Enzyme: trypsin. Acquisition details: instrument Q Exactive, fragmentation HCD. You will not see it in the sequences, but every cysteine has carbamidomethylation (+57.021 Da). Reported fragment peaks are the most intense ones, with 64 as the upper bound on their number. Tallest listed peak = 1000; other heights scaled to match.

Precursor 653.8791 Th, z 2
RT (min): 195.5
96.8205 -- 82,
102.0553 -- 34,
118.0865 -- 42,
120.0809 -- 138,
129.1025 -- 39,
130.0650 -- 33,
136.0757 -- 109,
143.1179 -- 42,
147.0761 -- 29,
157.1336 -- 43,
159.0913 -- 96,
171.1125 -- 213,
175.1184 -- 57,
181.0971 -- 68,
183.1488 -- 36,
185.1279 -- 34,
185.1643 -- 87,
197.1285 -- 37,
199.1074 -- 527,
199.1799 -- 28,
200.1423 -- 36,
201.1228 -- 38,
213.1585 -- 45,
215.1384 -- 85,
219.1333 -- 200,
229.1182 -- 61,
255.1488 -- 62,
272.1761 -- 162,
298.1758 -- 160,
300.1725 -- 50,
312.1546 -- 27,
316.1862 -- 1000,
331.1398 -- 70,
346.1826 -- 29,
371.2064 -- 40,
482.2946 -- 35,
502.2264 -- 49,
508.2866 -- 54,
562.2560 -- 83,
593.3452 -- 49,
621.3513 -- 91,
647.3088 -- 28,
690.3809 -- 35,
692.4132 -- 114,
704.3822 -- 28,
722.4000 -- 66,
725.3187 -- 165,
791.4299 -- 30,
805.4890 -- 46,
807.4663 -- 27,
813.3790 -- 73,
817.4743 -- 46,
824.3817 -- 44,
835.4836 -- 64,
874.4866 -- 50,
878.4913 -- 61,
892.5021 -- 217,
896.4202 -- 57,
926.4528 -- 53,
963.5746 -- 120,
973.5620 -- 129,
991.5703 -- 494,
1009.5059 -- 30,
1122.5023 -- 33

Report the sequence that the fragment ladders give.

In neutral form, the 2+ precursor at m/z 653.8791 has a mass of 1305.744 Da.

Take water plus a proton (19.018) as the start and read the y series from the C-terminus:
y1 118.0865: +99.0687 = V
y2 219.1333: +101.0468 = T
y3 316.1862: +97.0529 = P
From the last y ion up to MH+: 990.56 = an unresolved gap

b series (read from the N-terminus; start 1.007, a proton):
b2 300.1725: +299.1652 = maybe L/I + W; order not shown
b3 371.2064: +71.0339 = A
b5 621.3513: +250.1449 = maybe H + L/I; order not shown
b6 722.4000: +101.0487 = T
b7 835.4836: +113.0836 = L/I
b8 892.5021: +57.0185 = G
b9 991.5703: +99.0682 = V
Subtracting water and the last b ion from MH+: 297.17 = an unresolved gap

Sequence with mass gaps: [gap 299.1652]A[gap 250.1449]TLGVPTV. Mass does not tell L from I, so L stands for either.

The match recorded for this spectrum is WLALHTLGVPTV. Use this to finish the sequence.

Gap 299.1652 -> WL (299.163)
Gap 250.1449 -> LH (250.143)
The peptide's calculated mass is 1305.745 Da.

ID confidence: 98%
Explained peaks:
y1 118.0865
int LG-CO 143.1179
int LA-CO 157.1336
Imm-W 159.0913
int LG 171.1125
int PT-H2O 181.0971
int LA 185.1279
int VP 197.1285
int PT 199.1074
y2-H2O 201.1228
int TL 215.1384
y2 219.1333
a2 272.1761
y3-H2O 298.1758
b2 300.1725
y3 316.1862
b3 371.2064
b5 621.3513
b6-H2O 704.3822
b6 722.4000
b7-H2O 817.4743
b7 835.4836
b8-H2O 874.4866
b8 892.5021
a9 963.5746
b9-H2O 973.5620
b9 991.5703